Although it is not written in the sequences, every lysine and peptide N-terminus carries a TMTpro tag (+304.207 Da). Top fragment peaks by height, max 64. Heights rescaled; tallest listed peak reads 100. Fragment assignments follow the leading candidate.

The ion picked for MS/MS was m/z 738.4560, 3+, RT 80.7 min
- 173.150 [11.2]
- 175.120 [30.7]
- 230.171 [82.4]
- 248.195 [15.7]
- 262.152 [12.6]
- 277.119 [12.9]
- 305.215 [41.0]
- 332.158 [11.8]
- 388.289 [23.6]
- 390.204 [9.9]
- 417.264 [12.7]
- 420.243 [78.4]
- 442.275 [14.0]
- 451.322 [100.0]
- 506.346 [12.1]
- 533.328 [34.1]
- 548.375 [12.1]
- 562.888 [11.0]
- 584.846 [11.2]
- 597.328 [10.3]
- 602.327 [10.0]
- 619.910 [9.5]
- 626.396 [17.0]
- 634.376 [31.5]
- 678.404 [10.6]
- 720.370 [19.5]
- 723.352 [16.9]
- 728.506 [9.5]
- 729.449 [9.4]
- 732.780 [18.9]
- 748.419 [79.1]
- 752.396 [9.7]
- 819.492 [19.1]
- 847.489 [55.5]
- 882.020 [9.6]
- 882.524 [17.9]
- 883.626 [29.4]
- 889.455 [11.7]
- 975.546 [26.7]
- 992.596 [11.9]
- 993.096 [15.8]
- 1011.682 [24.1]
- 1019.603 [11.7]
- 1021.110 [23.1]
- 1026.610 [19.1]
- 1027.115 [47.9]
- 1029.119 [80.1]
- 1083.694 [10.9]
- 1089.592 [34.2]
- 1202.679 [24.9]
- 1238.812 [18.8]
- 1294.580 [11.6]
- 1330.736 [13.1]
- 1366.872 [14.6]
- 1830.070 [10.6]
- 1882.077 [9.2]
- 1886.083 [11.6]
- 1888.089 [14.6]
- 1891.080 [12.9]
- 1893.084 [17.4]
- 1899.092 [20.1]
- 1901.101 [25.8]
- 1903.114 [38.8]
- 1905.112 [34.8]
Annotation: 451.322 y1; 748.419 b4; 420.243 b1; 847.489 b5; 305.215 cleaved tag; 1089.592 b7; 533.328 b2; 634.376 b3; 883.626 y2; 975.546 b6; 1202.679 b8; 1011.682 y3; 819.492 a5; 732.780 prec-NH3(3+); 1238.812 y5; 882.524 b10(2+) iso1; 1366.872 y6; 1330.736 b9; 506.346 y3(2+); 562.888 y4(2+); 882.020 b10(2+); 619.910 y5(2+)
Candidate sequences:
1. DLTNVQNLQKK - 99%
Modified residues: only the fixed ones
Theoretical neutral mass: 2212.3361 Da
Precursor mass error: +4.5 ppm
Explained intensity: 46%
Bond coverage: 10 of 10
Protein's organism: Mus musculus
Residues the ladder does not order: none

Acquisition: Sampled organism(s): Mus musculus. The study examines how protein solubility in mouse cerebellum changes with age, profiling soluble and insoluble (insolubilome) tissue fractions. Samples were pooled in one 18-plex TMT set, and each run is one basic pH reverse phase fraction of that pooled mix. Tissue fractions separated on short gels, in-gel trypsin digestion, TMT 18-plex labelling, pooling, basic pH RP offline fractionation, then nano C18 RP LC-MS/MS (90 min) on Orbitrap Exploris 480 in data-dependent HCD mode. Sample details: run type: fraction series; material: cerebellum; fraction: 20. Enzyme used for proteolysis: trypsin. Instrument used: Orbitrap Exploris 480. Fragmentation used: HCD.